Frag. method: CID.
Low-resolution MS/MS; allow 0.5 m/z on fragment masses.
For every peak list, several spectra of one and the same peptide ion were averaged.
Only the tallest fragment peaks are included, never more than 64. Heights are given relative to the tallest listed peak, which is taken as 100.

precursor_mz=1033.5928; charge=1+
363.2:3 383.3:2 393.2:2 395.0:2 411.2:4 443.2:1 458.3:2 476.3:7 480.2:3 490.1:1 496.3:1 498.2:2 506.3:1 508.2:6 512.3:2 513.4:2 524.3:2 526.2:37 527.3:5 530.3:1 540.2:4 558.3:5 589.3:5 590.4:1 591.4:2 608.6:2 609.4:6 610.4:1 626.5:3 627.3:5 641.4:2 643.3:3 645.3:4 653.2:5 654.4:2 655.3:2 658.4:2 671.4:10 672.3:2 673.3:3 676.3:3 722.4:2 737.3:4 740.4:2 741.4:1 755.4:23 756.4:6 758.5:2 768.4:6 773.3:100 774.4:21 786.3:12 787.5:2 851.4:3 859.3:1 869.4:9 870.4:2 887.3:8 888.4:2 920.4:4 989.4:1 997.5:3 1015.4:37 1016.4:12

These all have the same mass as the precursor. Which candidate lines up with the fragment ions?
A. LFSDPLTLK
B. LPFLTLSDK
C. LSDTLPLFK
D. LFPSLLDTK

Choose D, LFPSLLDTK. Number of matched b and y ions: 5 for A, 3 for B, 5 for C and 10 for D.

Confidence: 99%
What each peak is:
mz,ion
671.4,b6
672.3,b6 isotope
755.4,y7-H2O
756.4,y7-H2O isotope
773.3,y7
774.4,y7 isotope
786.3,b7
869.4,b8-H2O
870.4,b8-H2O isotope
1015.4,precursor-H2O